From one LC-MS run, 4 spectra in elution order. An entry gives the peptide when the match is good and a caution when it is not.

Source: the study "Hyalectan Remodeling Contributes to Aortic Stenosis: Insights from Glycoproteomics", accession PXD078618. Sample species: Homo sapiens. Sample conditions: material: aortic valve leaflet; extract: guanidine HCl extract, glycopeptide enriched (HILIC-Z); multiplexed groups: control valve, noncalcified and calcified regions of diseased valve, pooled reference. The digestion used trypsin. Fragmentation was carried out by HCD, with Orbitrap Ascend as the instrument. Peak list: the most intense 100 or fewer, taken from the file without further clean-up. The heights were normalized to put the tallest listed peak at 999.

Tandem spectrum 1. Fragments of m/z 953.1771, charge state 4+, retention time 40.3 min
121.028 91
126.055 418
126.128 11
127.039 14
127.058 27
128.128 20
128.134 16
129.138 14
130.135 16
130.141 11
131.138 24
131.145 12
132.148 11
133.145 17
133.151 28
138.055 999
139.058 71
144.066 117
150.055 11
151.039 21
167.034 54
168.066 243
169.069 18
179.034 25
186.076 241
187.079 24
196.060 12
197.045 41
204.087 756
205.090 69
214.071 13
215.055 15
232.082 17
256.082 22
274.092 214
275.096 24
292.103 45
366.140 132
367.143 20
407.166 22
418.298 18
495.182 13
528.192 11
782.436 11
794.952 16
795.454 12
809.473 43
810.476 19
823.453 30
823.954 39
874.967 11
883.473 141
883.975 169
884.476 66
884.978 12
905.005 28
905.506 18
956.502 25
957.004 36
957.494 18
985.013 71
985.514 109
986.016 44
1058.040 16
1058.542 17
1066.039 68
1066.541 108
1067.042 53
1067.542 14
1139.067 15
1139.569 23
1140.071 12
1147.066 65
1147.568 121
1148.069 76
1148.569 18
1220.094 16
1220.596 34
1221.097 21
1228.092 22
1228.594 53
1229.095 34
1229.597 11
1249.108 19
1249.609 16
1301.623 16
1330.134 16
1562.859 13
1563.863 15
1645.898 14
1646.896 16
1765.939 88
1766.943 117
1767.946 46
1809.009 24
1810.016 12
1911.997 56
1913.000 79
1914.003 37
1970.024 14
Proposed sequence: [TMTpro]-LYLDHNNLTR carrying about 2247 Da of N-glycan of unsettled composition (confidence 90%)
Neutral mass: 3808.679 Da
Peak identities: [(418.30, "b1"), (809.47, "b4"), (138.06, "HexNAc fragment oxonium"), (144.07, "HexNAc fragment oxonium"), (168.07, "HexNAc-2H2O oxonium"), (186.08, "HexNAc-H2O oxonium"), (204.09, "HexNAc oxonium"), (274.09, "NeuAc-H2O oxonium"), (292.10, "NeuAc oxonium"), (366.14, "HexHexNAc oxonium"), (528.19, "Hex2HexNAc oxonium"), (883.47, "Y1 2+"), (956.50, "Y1+Fuc 2+"), (985.01, "Y2 2+"), (1058.04, "Y2+Fuc 2+"), (1066.04, "Y3 2+"), (1147.07, "Y4 2+"), (1228.09, "Y5 2+"), (1562.86, "Y0"), (1765.94, "Y1"), (1912.00, "Y1+Fuc"), (126.13, "tag reporter"), (128.13, "tag reporter"), (128.13, "tag reporter"), (129.14, "tag reporter"), (130.14, "tag reporter"), (130.14, "tag reporter"), (131.14, "tag reporter"), (131.15, "tag reporter"), (132.15, "tag reporter"), (133.15, "tag reporter"), (133.15, "tag reporter"), (139.06, "HexNAc fragment oxonium iso1"), (169.07, "HexNAc-2H2O oxonium iso1"), (187.08, "HexNAc-H2O oxonium iso1"), (205.09, "HexNAc oxonium iso1"), (275.10, "NeuAc-H2O oxonium iso1"), (367.14, "HexHexNAc oxonium iso1"), (810.48, "b4 iso1"), (883.98, "Y1 2+ iso1"), (884.48, "Y1 2+ iso2"), (884.98, "Y1 2+ iso3"), (957.00, "Y1+Fuc 2+ iso1"), (985.51, "Y2 2+ iso1"), (986.02, "Y2 2+ iso2"), (1058.54, "Y2+Fuc 2+ iso1"), (1066.54, "Y3 2+ iso1"), (1067.04, "Y3 2+ iso2"), (1067.54, "Y3 2+ iso3"), (1147.57, "Y4 2+ iso1"), (1148.07, "Y4 2+ iso2"), (1148.57, "Y4 2+ iso3"), (1228.59, "Y5 2+ iso1"), (1229.10, "Y5 2+ iso2"), (1229.60, "Y5 2+ iso3"), (1563.86, "Y0 iso1"), (1766.94, "Y1 iso1"), (1767.95, "Y1 iso2"), (1913.00, "Y1+Fuc iso1"), (1914.00, "Y1+Fuc iso2")]

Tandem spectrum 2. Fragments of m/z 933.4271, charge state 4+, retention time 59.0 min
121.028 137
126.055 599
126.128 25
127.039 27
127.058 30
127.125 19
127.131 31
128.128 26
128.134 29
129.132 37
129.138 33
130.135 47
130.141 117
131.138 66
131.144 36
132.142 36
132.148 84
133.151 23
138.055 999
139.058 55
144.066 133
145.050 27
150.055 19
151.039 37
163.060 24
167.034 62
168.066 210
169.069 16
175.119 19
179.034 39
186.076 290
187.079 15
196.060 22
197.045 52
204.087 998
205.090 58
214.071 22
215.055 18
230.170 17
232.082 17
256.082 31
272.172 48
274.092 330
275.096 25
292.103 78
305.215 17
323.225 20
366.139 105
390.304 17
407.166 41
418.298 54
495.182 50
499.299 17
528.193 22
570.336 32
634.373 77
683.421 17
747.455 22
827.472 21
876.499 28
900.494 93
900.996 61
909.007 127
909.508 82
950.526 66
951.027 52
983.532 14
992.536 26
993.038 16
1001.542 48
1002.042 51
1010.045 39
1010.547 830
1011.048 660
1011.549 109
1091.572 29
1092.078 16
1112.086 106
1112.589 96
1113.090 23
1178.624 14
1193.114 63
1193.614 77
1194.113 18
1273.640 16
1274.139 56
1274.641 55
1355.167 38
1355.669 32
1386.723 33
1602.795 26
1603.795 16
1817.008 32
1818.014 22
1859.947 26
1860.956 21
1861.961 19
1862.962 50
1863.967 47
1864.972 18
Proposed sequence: [TMTpro]-ITDIEN[Glycan:HexNAc4Hex5NeuAc1]GSLANIPR (confidence 90%)
Error: +0.2 ppm; Share of listed intensity explained: 76%; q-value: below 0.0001; Protein match: Asporin (ASPN, Q9BXN1); Organism: Homo sapiens; Neutral mass: 3729.679 Da; Order not shown by the fragments: T2-D3, G7-S8, N11-I12
Peak identities: [(175.12, "y1"), (272.17, "y2"), (499.30, "y4"), (570.34, "y5"), (683.42, "y6"), (827.47, "y8"), (418.30, "b1"), (634.37, "b3"), (747.46, "b4"), (876.50, "b5"), (390.30, "a1"), (138.06, "HexNAc fragment oxonium"), (144.07, "HexNAc fragment oxonium"), (168.07, "HexNAc-2H2O oxonium"), (186.08, "HexNAc-H2O oxonium"), (204.09, "HexNAc oxonium"), (274.09, "NeuAc-H2O oxonium"), (292.10, "NeuAc oxonium"), (366.14, "HexHexNAc oxonium"), (528.19, "Hex2HexNAc oxonium"), (909.01, "Y0 2+"), (1010.55, "Y1 2+"), (1112.09, "Y2 2+"), (1193.11, "Y3 2+"), (1274.14, "Y4 2+"), (1355.17, "Y5 2+"), (1817.01, "Y0"), (305.22, "cleaved tag"), (126.13, "tag reporter"), (127.13, "tag reporter"), (127.13, "tag reporter"), (128.13, "tag reporter"), (128.13, "tag reporter"), (129.13, "tag reporter"), (129.14, "tag reporter"), (130.14, "tag reporter"), (130.14, "tag reporter"), (131.14, "tag reporter"), (131.14, "tag reporter"), (132.14, "tag reporter"), (132.15, "tag reporter"), (133.15, "tag reporter"), (139.06, "HexNAc fragment oxonium iso1"), (169.07, "HexNAc-2H2O oxonium iso1"), (187.08, "HexNAc-H2O oxonium iso1"), (205.09, "HexNAc oxonium iso1"), (275.10, "NeuAc-H2O oxonium iso1"), (909.51, "Y0 2+ iso1"), (1011.05, "Y1 2+ iso1"), (1011.55, "Y1 2+ iso2"), (1112.59, "Y2 2+ iso1"), (1113.09, "Y2 2+ iso2"), (1193.61, "Y3 2+ iso1"), (1194.11, "Y3 2+ iso2"), (1274.64, "Y4 2+ iso1"), (1355.67, "Y5 2+ iso1"), (1818.01, "Y0 iso1")]

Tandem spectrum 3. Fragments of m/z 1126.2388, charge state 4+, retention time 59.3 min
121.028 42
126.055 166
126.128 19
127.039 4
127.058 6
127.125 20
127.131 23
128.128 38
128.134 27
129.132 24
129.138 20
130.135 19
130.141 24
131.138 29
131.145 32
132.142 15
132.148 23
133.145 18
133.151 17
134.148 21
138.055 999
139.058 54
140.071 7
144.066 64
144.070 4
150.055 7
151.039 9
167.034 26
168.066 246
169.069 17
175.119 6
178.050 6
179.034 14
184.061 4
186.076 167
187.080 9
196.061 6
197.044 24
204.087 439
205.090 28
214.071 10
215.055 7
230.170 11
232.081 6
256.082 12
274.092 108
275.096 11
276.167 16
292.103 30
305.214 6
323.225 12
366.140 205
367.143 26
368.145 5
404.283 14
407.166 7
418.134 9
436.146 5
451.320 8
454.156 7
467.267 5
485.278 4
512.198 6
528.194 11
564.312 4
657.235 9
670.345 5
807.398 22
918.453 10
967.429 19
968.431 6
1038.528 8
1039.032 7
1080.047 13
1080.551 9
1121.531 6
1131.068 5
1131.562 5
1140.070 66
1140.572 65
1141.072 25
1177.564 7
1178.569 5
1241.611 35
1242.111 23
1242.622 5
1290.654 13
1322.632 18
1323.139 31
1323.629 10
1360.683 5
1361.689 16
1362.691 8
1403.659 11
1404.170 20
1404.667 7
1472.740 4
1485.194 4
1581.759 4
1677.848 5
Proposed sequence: [TMTpro]-VC[Carbamidomethyl]QDC[Carbamidomethyl]PLLAPLNDTR, glycosylated (about 2426 Da of glycan, composition uncertain) (confidence 90%)
Neutral mass: 4500.926 Da
Peak identities: [(276.17, "y2"), (404.28, "b1"), (807.40, "b4"), (967.43, "b5"), (1290.65, "b8"), (1361.69, "b9"), (138.06, "HexNAc fragment oxonium"), (144.07, "HexNAc fragment oxonium"), (168.07, "HexNAc-2H2O oxonium"), (186.08, "HexNAc-H2O oxonium"), (204.09, "HexNAc oxonium"), (366.14, "HexHexNAc oxonium"), (528.19, "Hex2HexNAc oxonium"), (1140.07, "Y1 2+"), (1241.61, "Y2 2+"), (1322.63, "Y3 2+"), (1403.66, "Y4 2+"), (305.21, "cleaved tag"), (126.13, "tag reporter"), (127.13, "tag reporter"), (127.13, "tag reporter"), (128.13, "tag reporter"), (128.13, "tag reporter"), (129.13, "tag reporter"), (129.14, "tag reporter"), (130.14, "tag reporter"), (130.14, "tag reporter"), (131.14, "tag reporter"), (131.15, "tag reporter"), (132.14, "tag reporter"), (132.15, "tag reporter"), (133.15, "tag reporter"), (133.15, "tag reporter"), (134.15, "tag reporter"), (139.06, "HexNAc fragment oxonium iso1"), (169.07, "HexNAc-2H2O oxonium iso1"), (187.08, "HexNAc-H2O oxonium iso1"), (205.09, "HexNAc oxonium iso1"), (367.14, "HexHexNAc oxonium iso1"), (368.15, "HexHexNAc oxonium iso2"), (968.43, "b5 iso1"), (1140.57, "Y1 2+ iso1"), (1141.07, "Y1 2+ iso2"), (1242.11, "Y2 2+ iso1"), (1242.62, "Y2 2+ iso2"), (1323.14, "Y3 2+ iso1"), (1362.69, "b9 iso1"), (1404.17, "Y4 2+ iso1"), (1404.67, "Y4 2+ iso2")]

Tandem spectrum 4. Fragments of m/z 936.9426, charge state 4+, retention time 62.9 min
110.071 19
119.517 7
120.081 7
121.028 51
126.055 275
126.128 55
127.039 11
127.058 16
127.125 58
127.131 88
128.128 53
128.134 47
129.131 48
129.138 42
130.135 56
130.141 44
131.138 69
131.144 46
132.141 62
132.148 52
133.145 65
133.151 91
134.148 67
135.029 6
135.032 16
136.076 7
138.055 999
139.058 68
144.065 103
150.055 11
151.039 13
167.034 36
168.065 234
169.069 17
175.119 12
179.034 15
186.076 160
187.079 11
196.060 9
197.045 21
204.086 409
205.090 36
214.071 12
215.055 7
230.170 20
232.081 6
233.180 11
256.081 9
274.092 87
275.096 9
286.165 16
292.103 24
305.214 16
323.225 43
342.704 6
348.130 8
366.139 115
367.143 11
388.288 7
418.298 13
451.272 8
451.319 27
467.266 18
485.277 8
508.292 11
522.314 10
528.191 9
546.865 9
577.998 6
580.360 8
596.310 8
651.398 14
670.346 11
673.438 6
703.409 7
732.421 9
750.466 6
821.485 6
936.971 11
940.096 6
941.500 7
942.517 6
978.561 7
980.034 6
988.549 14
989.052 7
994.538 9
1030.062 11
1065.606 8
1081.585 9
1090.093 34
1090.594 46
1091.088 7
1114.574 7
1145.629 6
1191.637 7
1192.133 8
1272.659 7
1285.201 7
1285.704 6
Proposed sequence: no reliable match
Neutral mass: 3743.741 Da